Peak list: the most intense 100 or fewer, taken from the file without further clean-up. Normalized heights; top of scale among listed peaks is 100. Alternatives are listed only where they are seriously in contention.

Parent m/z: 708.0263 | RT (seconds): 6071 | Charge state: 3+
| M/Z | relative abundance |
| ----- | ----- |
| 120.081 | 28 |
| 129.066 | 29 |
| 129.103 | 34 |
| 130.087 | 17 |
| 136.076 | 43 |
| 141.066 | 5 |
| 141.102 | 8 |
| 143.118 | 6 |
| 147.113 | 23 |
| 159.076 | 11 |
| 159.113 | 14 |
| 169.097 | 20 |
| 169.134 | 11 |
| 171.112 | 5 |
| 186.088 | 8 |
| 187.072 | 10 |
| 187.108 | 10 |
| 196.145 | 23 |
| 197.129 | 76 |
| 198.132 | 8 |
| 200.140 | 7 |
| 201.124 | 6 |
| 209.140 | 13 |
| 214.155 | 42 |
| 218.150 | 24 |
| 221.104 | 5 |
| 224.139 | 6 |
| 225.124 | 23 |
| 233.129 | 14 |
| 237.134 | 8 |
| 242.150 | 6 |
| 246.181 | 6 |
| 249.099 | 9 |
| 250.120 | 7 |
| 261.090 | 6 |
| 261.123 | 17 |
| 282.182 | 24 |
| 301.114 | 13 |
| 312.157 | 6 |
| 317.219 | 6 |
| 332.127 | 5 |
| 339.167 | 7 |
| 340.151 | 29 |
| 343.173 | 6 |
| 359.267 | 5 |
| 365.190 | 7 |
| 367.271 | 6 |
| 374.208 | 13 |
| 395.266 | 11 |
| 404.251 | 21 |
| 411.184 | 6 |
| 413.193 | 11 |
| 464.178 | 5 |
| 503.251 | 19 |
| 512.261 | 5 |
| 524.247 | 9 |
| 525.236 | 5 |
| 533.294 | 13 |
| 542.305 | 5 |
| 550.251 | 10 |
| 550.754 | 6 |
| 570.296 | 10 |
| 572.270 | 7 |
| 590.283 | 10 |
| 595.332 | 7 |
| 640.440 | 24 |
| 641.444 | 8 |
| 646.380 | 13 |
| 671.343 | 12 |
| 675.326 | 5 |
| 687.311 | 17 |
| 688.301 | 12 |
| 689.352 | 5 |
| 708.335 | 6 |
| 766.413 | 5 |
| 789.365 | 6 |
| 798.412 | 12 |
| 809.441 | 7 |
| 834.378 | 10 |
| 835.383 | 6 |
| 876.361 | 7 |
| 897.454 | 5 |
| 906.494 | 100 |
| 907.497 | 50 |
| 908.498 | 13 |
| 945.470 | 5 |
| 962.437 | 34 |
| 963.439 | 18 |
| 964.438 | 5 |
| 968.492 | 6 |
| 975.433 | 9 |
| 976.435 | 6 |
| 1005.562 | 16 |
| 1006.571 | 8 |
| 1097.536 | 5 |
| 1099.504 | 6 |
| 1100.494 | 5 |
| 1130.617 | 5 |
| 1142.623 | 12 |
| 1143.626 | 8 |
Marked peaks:
147.113	y1
218.150	y2
317.219	y3
159.113	y3^2
404.251	y4
533.294	y5
646.380	y6
809.441	y7
906.494	y8
1005.562	y9
1142.623	y10
242.150	b2
129.103	y1-H2O
130.087	y1-NH3
200.140	y2-H2O
201.124	y2-NH3
224.139	b2-H2O
225.124	b2-NH3
339.167	b3-H2O
340.151	b3-NH3
411.184	b4-NH3
524.247	b5-H2O
525.236	b5-NH3
687.311	b6-H2O
688.301	b6-NH3
834.378	b7-H2O
962.437	b8-H2O
1099.504	b9-H2O
550.251	b9-H2O^2
214.155	a2
143.118	int(VA-CO)
159.076	int(DA-CO)
169.097	int(SV-H2O)
169.134	int(VP-CO)
171.112	int(VA)
186.088	int(AN)
187.072	int(DA)
187.108	int(SV)
197.129	int(VP)
209.140	int(HV-CO)
233.129	int(PY-CO)
237.134	int(HV)
261.123	int(PY)
301.114	int(DAN)
374.208	int(PYL)
413.193	int(FQH)
464.178	int(DANY)
503.251	int(PYLE)
512.261	int(FQHV)
590.283	int(PYLES)
689.352	int(PYLESV)
120.081	imm. F
136.076	imm. Y
198.132	int(VP) 13C
550.754	b9-H2O^2 13C
835.383	b7-H2O 13C
907.497	y8 13C
908.498	y8 13C2
963.439	b8-H2O 13C
964.438	b8-H2O 13C2
1006.571	y9 13C
1143.626	y10 13C
Best hit: QIDANYFQHVPYLESVAK (confidence 0.99)
Calculated mass: 2121.0531 Da | Precursor error: +1.9 ppm | Matched intensity: 76% | Bond coverage: 11 of 17

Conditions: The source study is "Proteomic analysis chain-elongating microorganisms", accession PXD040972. Sample conditions: organism: Clostridium kluyveri-dominated enrichment culture; material: cell pellet; medium: mineral medium. Digestion was done with trypsin. MS instrument: Q Exactive | fragmentation: HCD.